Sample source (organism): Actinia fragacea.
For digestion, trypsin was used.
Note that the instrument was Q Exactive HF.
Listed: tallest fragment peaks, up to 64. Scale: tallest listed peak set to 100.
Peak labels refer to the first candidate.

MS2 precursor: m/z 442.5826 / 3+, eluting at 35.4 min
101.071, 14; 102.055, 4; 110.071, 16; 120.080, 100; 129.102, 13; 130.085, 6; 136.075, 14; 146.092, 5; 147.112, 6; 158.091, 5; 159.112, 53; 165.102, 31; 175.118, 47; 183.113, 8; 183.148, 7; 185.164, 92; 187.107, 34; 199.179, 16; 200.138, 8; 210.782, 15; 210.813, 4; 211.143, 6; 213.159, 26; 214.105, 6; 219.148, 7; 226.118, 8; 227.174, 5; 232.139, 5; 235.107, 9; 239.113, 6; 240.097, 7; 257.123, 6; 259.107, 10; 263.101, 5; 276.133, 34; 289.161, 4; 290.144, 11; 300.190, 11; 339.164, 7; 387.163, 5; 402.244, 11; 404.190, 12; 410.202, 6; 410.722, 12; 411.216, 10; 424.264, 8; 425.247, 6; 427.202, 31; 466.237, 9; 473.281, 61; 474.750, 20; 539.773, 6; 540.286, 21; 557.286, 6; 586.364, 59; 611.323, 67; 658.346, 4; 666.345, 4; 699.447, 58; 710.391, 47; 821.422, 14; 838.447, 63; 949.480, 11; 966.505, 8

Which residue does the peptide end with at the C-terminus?
Arginine, written R.

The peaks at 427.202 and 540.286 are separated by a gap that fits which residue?
The gap comes to 113.084. The residue that fits is leucine or isoleucine (L/I), residue mass 113.084.

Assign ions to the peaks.
imm(Q) (101.071), imm(H) (110.071), imm(F) (120.080), y1-NH3 (158.091), y1 (175.118), a2 (185.164), b2 (213.159), y3^2 (214.105), QQ internal (257.123), FQ internal (276.133), y2 (290.144), FQQ internal (404.190), y7-H2O^2 (410.722), y7-NH3^2 (411.216), y3 (427.202), y8-H2O^2 (474.750), y4 (540.286), y9^2 (557.286), y5 (611.323), y6 (710.391), y7-NH3 (821.422), y7 (838.447), y8-NH3 (949.480), y8 (966.505)

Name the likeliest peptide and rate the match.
{"LVFQQVAIHDR": "99%"}